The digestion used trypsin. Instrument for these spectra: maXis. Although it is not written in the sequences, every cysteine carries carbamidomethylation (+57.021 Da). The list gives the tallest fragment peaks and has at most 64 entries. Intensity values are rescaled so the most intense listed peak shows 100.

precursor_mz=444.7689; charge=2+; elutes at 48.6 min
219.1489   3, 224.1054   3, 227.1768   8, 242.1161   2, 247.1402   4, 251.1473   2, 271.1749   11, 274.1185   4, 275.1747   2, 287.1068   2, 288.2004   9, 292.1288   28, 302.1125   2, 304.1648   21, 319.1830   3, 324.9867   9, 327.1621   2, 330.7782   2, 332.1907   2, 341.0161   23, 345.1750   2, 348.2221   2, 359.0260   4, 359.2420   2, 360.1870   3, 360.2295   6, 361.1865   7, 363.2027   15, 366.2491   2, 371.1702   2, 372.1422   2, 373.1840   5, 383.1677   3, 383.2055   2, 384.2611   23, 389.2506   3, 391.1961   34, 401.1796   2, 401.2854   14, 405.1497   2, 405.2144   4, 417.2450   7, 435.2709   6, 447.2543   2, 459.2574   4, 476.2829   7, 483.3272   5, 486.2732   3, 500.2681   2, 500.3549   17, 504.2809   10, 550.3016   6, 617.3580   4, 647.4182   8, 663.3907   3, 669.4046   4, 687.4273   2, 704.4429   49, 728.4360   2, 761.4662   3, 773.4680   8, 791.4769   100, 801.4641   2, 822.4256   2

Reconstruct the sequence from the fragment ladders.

For precursor m/z 444.7689 and charge 2+: neutral mass 887.523 Da.

y series, read from the C-terminus, starting from water plus a proton (19.018):
y2 288.2004: +269.1826 = a gap, perhaps L/I + R
y3 401.2854: +113.0850 = L/I
y4 500.3549: +99.0695 = V
y5 647.4182: +147.0633 = F
y6 704.4429: +57.0247 = G
y7 791.4769: +87.0340 = S
From: last y ion; to: whole peptide (MH+); difference: 97.05 = P

From these steps alone: PSGFVL[gap 269.1826]. L is written for L/I.

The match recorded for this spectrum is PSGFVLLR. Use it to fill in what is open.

LR accounts for the 269.1826 gap (calc. 269.185).
Its calculated mass is 887.523 Da, and the precursor gives 887.523.

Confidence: very strong, 99%
Peak assignments:
224.11  b3-H2O+
227.18  internal LL
242.12  b3+
271.17  y2-NH3+
274.12  internal SGF-H2O
288.20  y2+
292.13  internal SGF
304.16  internal GFV
360.23  internal FVL
371.17  b4-H2O+
384.26  y3-NH3+
391.20  internal SGFV
401.29  y3+
417.25  internal GFVL
483.33  y4-NH3+
500.35  y4+
647.42  y5+
687.43  y6-NH3+
704.44  y6+
773.47  y7-H2O+
791.48  y7+